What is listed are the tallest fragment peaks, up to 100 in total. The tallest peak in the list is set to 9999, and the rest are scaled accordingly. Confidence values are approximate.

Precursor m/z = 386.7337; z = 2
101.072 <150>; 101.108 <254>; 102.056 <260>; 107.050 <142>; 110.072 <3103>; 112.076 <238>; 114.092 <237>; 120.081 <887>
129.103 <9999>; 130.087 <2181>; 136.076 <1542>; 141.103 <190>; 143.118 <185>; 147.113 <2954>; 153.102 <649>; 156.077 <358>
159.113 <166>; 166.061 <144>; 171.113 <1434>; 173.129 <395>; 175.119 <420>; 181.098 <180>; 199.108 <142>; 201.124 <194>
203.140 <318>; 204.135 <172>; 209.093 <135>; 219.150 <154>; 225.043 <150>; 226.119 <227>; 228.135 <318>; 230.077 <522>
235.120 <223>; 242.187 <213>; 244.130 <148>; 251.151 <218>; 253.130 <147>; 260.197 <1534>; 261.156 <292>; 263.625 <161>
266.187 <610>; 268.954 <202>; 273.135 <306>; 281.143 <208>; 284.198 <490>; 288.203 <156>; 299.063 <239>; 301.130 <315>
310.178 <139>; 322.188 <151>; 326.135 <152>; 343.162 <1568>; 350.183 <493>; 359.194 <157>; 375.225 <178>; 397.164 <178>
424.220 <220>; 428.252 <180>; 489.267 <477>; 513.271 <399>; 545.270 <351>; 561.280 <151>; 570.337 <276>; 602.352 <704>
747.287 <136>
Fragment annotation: y1 (147.11) | y2 (260.20) | y3 (375.23) | y4 (489.27) | y5 (602.35) | b2 (171.11) | b3 (284.20) | b5 (513.27) | y1-H2O (129.10) | y1-NH3 (130.09) | y2-H2O (242.19) | b2-H2O (153.10) | b3-H2O (266.19) | a2 (143.12) | int LND (343.16) | immonium K (101.11)
Peptide: IGLNDLK, 50%; else IGLNDIK, 50%

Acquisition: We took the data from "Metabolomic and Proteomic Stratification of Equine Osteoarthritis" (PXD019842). The biological source of the sample is Equus caballus. The sample was digested using trypsin. Recorded on Q Exactive.